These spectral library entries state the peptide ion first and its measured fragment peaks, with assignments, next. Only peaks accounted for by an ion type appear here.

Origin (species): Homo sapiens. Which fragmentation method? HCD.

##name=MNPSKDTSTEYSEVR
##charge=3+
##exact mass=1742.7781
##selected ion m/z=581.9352
idx;peak_mz;I;annotation
1;136.076;40;imm Y
2;175.119;16;y1
3;216.135;9;internal SK
4;218.096;6;a2
5;229.064;16;b2-NH3
6;246.091;42;b2
7;274.188;33;y2
8;490.262;46;y4
9;635.316;9;y5-H2O
10;653.325;75;y5
11;657.805;13;y11^2
12;749.856;100;y13^2
13;782.367;29;y6
14;883.418;14;y7
15;970.443;13;y8
16;1071.505;28;y9
17;1186.510;35;y10
Probability: 99%

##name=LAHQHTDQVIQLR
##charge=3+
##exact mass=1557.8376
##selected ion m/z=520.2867
idx;peak_mz;I;annotation
1;110.072;28;imm H
2;157.134;28;a2
3;175.119;28;y1
4;185.129;8;b2
5;209.103;11;internal AH
6;266.125;14;internal HQ
7;288.203;12;y2
8;322.188;9;b3
9;402.195;23;b7^2
10;416.262;44;y3
11;466.224;19;b8^2
12;515.760;8;b9^2
13;529.346;100;y4
14;587.305;8;b5
15;610.334;8;y10-H2O^2
16;610.829;12;y10-NH3^2
17;628.414;43;y5
18;687.866;12;y11^2
19;688.359;8;b6
20;723.381;11;y12^2
21;739.453;18;y6-NH3
22;756.472;38;y6
23;871.497;20;y7
24;931.438;10;b8
25;1109.615;16;y9
Probability: 99%